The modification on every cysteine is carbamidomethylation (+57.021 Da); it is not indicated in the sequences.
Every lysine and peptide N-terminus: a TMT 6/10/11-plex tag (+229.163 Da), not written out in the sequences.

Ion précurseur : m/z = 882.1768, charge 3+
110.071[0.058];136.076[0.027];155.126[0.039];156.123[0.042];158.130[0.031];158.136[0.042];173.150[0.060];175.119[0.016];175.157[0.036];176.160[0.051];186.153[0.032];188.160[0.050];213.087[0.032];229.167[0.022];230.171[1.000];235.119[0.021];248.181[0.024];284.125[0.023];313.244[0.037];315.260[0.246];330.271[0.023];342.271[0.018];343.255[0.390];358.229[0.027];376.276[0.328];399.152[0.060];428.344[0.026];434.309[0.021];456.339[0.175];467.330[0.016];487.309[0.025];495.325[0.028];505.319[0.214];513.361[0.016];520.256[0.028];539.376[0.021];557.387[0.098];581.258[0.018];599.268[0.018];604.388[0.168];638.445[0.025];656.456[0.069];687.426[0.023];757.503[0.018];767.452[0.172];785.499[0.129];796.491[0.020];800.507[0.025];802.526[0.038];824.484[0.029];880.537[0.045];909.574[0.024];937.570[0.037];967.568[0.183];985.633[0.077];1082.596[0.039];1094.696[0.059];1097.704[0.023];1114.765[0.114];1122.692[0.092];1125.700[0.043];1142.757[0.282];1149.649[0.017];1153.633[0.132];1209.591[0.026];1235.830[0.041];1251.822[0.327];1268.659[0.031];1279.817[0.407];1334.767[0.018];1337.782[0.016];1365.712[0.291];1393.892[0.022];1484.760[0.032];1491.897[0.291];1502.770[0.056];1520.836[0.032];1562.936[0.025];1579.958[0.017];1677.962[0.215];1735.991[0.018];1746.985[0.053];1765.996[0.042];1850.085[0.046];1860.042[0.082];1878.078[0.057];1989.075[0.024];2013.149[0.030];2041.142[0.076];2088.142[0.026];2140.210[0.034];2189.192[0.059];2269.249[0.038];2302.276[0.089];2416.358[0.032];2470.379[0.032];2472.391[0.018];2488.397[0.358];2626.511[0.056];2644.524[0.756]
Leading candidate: IITVEKHPDADSLYVEK
Match confidence: 99%
Formula: C112[13C]12H201N24[15N]3O35; Monoisotopic mass: 2643.5092 Da; Error: -0.2 ppm; Share of listed intensity explained: 80%; Bond coverage: 16 of 16; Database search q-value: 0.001; Protein: Tyrosine--tRNA ligase, cytoplasmic (YARS1, P54577); Position in protein: 375-391; Protein's organism: Homo sapiens; Neutral mass: 2643.509 Da; Stretches of unproven order: none
Peak identities:
230.171  whole tag
2644.524  p
1279.817  b7
343.255  b1
376.276  y1
1251.822  a7
1491.897  b9
1365.712  y10
1142.757  b6
315.260  a1
1677.962  b11
505.319  y2
967.568  y6
456.339  b2
767.452  y4
604.388  y3
1153.633  y8
785.499  b5
1114.765  a6
557.387  b3
2302.276  y16
1860.042  y12
2041.142  b14
656.456  b4
399.152  internal PDAD
2189.192  y15
110.071  immonium H
1878.078  b13
1502.770  y11
1746.985  b12-H2O
1850.085  a13
880.537  y5
1082.596  y7
2269.249  b16
2140.210  b15
1484.760  y11-H2O
213.087  internal PD
1268.659  y9
2013.149  a14
495.325  internal KH
136.076  immonium Y
2088.142  y14
428.344  a2
638.445  b4-H2O
487.309  y2-H2O
1562.936  b10
1989.075  y13
687.426  internal TVEK
284.125  internal PDA
235.119  internal HP
539.376  b3-H2O
757.503  a5
599.268  internal PDADSL
467.330  internal KH-CO

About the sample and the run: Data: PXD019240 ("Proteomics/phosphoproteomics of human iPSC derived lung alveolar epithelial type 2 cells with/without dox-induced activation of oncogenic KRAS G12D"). The sample under study is from Homo sapiens. The digestion used trypsin. The spectra were recorded on Q Exactive HF-X. Where isotope peaks gave a fragment's charge, it was converted to its singly charged m/z.